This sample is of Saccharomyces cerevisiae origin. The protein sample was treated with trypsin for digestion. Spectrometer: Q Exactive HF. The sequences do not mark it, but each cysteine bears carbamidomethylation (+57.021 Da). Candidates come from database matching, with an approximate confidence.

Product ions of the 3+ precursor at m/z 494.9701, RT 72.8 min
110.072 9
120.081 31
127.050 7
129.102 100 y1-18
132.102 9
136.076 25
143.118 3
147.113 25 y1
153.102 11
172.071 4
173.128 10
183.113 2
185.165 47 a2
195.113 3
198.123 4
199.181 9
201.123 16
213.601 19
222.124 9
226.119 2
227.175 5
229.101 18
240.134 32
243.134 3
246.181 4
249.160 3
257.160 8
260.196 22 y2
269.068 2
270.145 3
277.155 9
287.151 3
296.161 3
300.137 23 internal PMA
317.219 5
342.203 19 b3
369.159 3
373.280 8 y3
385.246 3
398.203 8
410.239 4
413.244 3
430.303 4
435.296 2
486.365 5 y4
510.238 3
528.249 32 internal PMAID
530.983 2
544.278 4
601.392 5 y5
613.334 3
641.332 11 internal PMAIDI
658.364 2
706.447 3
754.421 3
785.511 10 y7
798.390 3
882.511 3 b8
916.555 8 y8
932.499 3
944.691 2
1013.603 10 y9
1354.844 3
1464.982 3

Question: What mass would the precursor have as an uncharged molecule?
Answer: A neutral mass of 1481.888 Da follows from (m/z − 1.00728) × 3.

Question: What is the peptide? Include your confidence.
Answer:
1) VIEKPMAIDIILK | confident

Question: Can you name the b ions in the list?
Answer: b3 and b8.

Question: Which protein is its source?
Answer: Nuclear protein STH1/NPS1 (STH1, P32597), residues 1293 to 1305.

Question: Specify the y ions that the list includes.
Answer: y1, y2, y3, y4, y5, y7, y8 and y9.

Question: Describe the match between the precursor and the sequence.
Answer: m/z calculated: 494.9703. Resulting error: -0.4 ppm.